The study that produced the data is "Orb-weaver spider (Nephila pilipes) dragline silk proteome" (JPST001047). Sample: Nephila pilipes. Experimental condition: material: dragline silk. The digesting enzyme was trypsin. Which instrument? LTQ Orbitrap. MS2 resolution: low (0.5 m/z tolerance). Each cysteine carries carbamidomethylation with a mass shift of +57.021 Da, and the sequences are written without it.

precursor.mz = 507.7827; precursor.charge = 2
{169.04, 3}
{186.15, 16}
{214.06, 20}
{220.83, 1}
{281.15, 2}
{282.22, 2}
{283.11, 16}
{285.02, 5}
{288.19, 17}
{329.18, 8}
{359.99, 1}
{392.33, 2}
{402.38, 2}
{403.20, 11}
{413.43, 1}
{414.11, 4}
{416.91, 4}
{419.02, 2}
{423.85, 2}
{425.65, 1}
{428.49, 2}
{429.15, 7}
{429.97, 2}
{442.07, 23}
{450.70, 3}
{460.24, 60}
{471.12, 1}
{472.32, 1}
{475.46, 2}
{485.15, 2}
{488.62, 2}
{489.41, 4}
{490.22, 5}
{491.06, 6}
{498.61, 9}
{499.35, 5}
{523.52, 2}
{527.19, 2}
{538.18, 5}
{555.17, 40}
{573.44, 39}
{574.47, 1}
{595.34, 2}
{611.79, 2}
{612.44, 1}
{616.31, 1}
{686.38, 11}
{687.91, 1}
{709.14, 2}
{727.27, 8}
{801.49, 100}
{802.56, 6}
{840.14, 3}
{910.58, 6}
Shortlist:
1. NVDILGDLR	near certain
Mods: none
Formula: C43H75N13O15
Precursor error: +0.3 ppm
Matched intensity: 74%
Cleavages seen: 7 of 8
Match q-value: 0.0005
Source protein: Uncharacterized protein (NPIL_72661, A0A8X6MMH5)
Location: 563-571
Measured neutral mass: 1013.551 Da
Residues the ladder does not order: L8-R9
What each peak is: 186.15 a2; 214.06 b2; 288.19 y2; 329.18 b3; 403.20 y3; 414.11 a4; 450.70 y8(2+); 460.24 y4; 498.61 prec-H2O(2+); 527.19 a5; 538.18 b5-NH3; 555.17 b5; 573.44 y5; 574.47 y5 iso1; 595.34 b6-NH3; 686.38 y6; 727.27 b7; 801.49 y7; 802.56 y7 iso1